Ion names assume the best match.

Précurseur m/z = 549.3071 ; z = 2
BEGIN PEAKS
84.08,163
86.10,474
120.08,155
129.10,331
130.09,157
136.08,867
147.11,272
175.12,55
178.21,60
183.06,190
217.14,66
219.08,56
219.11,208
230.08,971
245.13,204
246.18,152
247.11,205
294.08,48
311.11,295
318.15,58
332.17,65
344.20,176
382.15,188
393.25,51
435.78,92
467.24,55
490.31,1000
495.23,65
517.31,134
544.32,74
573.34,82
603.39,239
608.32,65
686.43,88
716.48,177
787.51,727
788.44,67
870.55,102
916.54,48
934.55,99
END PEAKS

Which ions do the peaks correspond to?
147.11 y1 +K; 246.18 y2 +V; 393.25 y3 +F; 490.31 y4 +P; 603.39 y5 +L; 716.48 y6 +L; 787.51 y7 +A; 934.55 y8 +M(+15.99); 311.11 b2 +YM(+15.99); 382.15 b3 +A; 495.23 b4 +L; 608.32 b5 +L; 129.10 y1-H2O; 130.09 y1-NH3; 870.55 y8-CH4SO; 247.11 b2-CH4SO; 318.15 b3-CH4SO; 544.32 b5-CH4SO; 788.44 b7-CH4SO; 467.24 a4; 517.31 parent-CH4SO 2+; 217.14 int. PF-CO; 219.08 int. M(+15.99)A; 245.13 int. PF; 332.17 int. M(+15.99)AL; 344.20 int. PFV; 84.08 K-NH3 immonium; 86.10 L/I immonium; 120.08 F immonium; 136.08 Y immonium

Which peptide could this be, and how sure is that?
{"YM(+15.99)ALLPFVK": "very strong"}

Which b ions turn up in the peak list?
b2, b3, b4 and b5.

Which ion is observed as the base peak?
m/z 490.31 is y4: the last 4 residues (PFVK), charge 1+.

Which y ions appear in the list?
y1, y2, y3, y4, y5, y6, y7 and y8.